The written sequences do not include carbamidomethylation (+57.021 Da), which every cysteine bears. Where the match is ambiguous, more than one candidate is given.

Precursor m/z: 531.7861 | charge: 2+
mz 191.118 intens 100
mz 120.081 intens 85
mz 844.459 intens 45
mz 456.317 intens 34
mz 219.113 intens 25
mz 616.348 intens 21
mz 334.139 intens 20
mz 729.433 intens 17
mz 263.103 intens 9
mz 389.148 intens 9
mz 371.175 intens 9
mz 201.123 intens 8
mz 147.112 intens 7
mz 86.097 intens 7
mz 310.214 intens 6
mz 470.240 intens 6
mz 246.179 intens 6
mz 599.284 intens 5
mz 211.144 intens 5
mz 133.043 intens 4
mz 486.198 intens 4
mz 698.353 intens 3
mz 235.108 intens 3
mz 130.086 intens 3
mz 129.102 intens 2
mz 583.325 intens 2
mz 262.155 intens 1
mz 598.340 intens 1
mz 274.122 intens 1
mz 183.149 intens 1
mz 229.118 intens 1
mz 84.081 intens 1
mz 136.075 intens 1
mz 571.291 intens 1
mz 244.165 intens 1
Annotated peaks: 147.112 = y1 | 246.179 = y2 | 456.317 = y4 | 616.348 = y5 | 729.433 = y6 | 844.459 = y7 | 219.113 = b2 | 334.139 = b3 | 129.102 = y1-18 | 130.086 = y1-17 | 191.118 = a2 | 183.149 = internal-PL-28 | 201.123 = internal-DI-28 | 211.144 = internal-PL | 229.118 = internal-DI | 235.108 = internal-FD-28 | 263.103 = internal-FD | 274.122 = internal-IC | 310.214 = internal-PLV | 371.175 = internal-ICP | 389.148 = internal-DIC | 470.240 = internal-CPLV | 486.198 = internal-DICP | 84.081 = immonium K-17 | 86.097 = immonium L/I | 120.081 = immonium F | 133.043 = immonium C(cam)
Likeliest peptide: AFDICPLVK 99%
Calculated monoisotopic mass: 1061.5580 Da
Backbone bonds with an ion: 6 of 8
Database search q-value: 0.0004
Protein match: Complement C5 (C5, P01031)
Residues whose order the peaks leave open: A1-F2, P6-L7

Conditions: The sample material stems from Homo sapiens. Sample conditions: material: depleted plasma; treatment: adalimumab; clinical group: axial spondyloarthritis, non-responder. Protein cleavage by trypsin. Instrument: Q Exactive HF.